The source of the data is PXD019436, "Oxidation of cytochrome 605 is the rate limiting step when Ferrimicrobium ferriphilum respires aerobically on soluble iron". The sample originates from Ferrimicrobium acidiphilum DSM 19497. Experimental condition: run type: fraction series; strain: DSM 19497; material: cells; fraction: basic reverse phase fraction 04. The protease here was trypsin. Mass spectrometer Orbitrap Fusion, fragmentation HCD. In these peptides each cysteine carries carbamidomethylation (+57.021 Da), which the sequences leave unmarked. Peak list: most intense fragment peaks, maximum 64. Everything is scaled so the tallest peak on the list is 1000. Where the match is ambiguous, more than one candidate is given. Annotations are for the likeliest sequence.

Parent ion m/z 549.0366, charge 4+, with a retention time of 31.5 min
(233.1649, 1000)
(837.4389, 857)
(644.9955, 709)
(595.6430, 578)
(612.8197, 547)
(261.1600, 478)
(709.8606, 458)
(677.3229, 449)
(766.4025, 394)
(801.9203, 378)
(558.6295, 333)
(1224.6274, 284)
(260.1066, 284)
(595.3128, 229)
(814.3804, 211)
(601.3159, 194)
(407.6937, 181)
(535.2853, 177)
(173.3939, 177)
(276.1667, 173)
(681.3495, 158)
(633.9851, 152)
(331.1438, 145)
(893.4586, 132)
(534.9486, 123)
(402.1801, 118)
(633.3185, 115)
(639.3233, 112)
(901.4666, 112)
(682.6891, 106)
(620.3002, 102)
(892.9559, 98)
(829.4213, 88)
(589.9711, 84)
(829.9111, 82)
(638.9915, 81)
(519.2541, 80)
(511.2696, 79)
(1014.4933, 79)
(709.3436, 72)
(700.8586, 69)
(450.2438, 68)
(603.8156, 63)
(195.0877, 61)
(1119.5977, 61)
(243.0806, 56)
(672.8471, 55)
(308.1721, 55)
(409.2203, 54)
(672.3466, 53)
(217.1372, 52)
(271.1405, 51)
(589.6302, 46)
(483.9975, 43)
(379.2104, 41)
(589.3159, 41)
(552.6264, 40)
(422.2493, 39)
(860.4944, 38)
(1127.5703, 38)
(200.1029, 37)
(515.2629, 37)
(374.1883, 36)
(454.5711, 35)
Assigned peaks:
  276.1667 y2
  519.2541 y5
  620.3002 y6
  677.3229 y7
  814.3804 y8
  407.6937 y8++
  1014.4933 y10
  1127.5703 y11
  1224.6274 y12
  612.8197 y12++
  681.3495 y13++
  454.5711 y13+++
  709.8606 y14++
  766.4025 y15++
  511.2696 y15+++
  801.9203 y16++
  534.9486 y16+++
  837.4389 y17++
  558.6295 y17+++
  901.4666 y18++
  601.3159 y18+++
  644.9955 y19+++
  483.9975 y19++++
  682.6891 y20+++
  261.1600 b2
  603.8156 y12-H2O++
  672.3466 y13-H2O++
  700.8586 y14-H2O++
  892.9559 y18-NH3++
  374.1883 b3-H2O
  233.1649 a2
  195.0877 int GH
  200.1029 int QA
  260.1066 int MQ
  271.1405 int QAA
  308.1721 int IGH
  331.1438 int MQA
  379.2104 int AIGH
  402.1801 int MQAA
  535.2853 y16+++ 13C
  672.8471 y13-H2O++ 13C
  893.4586 y18-NH3++ 13C
First choice: FLMQAAIGHPLTVHGTGGQ[+0.9840]TR
Probability correct: 0.95
Modifications: deamidation on Q19; Error: +0.6 ppm; Bond coverage: 16 of 20; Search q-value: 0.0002; Protein match: NAD dependent epimerase/dehydratase family protein (FEAC_10160, A0A0D8FYD1); Organism: Ferrimicrobium acidiphilum; Order taken from the database: T12-V13, G17-Q19, T20-R21